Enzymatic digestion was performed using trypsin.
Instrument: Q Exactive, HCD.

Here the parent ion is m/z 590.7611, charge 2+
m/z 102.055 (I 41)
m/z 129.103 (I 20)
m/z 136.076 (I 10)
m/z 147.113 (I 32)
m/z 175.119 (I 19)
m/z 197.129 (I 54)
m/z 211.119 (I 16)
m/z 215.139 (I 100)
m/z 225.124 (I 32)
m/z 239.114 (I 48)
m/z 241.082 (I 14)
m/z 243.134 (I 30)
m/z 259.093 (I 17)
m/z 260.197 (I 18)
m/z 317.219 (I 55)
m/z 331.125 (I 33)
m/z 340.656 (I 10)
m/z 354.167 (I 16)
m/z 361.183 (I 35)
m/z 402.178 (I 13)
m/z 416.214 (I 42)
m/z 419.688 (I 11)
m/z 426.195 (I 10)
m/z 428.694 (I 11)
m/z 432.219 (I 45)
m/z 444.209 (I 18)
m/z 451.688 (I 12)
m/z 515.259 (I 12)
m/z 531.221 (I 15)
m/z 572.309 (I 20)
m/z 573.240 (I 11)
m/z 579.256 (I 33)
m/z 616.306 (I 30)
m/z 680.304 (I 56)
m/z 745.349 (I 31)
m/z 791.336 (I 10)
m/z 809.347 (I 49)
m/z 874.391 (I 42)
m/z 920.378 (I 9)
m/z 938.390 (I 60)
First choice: ELEETM[Oxidation]AGER
Conf.: secure, 99%
Formula: C46H77N13O21S; Monoisotopic mass: 1179.5078 Da; Explained intensity: 60%; Bonds covered: 7 of 9
What each peak is: 175.119: y1 | 361.183: y3 | 432.219: y4 | 579.256: y5 | 680.304: y6 | 340.656: y6^2 | 809.347: y7 | 938.390: y8 | 243.134: b2 | 515.259: y5-CH4SO | 616.306: y6-CH4SO | 745.349: y7-CH4SO | 791.336: y7-H2O | 874.391: y8-CH4SO | 920.378: y8-H2O | 225.124: b2-H2O | 354.167: b3-H2O | 102.055: a1 | 215.139: a2 | 241.082: internal EE-H2O | 259.093: internal EE